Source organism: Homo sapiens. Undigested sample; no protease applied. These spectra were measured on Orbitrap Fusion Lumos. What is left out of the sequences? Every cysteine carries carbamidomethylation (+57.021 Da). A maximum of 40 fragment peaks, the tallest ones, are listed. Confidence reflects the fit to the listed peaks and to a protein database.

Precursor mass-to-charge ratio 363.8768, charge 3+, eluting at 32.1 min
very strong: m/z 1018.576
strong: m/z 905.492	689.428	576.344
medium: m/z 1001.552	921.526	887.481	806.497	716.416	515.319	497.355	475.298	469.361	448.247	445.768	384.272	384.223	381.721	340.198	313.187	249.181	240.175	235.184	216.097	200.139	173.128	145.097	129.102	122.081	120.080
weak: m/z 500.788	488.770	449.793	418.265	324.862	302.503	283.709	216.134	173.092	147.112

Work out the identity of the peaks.
418.265 -> y4 | 905.492 -> y9 | 302.503 -> y9^3+ | 1018.576 -> y10 +I | 340.198 -> y10^3+ | 887.481 -> b9 | 500.788 -> b10^2+ +L | 1001.552 -> y10-NH3 | 216.134 -> int. SK

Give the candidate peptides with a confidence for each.
AIESLSASKLA (firm, 99%)